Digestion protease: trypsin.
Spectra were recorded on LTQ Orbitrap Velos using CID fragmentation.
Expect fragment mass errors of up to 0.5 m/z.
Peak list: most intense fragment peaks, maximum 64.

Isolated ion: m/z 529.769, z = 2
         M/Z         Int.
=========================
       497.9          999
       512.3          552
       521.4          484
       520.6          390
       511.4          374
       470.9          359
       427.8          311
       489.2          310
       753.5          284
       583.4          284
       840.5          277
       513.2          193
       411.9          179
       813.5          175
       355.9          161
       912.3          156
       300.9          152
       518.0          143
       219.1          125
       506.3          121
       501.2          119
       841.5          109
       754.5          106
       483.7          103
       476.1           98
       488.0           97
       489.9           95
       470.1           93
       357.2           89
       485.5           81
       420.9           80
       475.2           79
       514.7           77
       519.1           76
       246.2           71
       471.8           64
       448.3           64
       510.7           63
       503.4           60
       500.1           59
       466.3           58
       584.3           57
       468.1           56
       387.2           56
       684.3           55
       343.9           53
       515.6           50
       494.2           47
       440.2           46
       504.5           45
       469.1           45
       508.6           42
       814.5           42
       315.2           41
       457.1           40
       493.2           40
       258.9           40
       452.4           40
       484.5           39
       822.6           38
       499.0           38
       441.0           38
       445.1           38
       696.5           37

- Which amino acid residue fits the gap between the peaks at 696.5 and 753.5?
  Measured gap 57.0 versus residue mass 57.0: a match to glycine (G).

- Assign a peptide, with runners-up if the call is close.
  M[Oxidation]ASGIAHEVK (confidence 99%)

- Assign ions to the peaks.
  y2 +VK at 246.2 | y4 +HE at 512.3 | y5 +A at 583.4 | y6 +I at 696.5 | y7 +G at 753.5 | y8 +S at 840.5 | y8++ at 420.9 | b2 +M[Oxidation]A at 219.1 | b5 +SGI at 476.1 | b7 +AH at 684.3 | b8 +E at 813.5 | b9 +V at 912.3 | y3-H2O at 357.2 | y4-H2O at 494.2 | y8-H2O at 822.6 | parent-H2O++ at 520.6 | y4 M+1 at 513.2 | y5 M+1 at 584.3 | y7 M+1 at 754.5 | b8 M+1 at 814.5 | y8 M+1 at 841.5

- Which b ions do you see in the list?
  b2, b5, b7, b8 and b9.

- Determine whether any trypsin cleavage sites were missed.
  No missed cleavages.

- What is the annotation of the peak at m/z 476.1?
  The identity of the m/z 476.1 peak is b5: the first 5 residues (MASGI), charge 1+.

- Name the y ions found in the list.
  y2, y4, y5, y6, y7 and y8.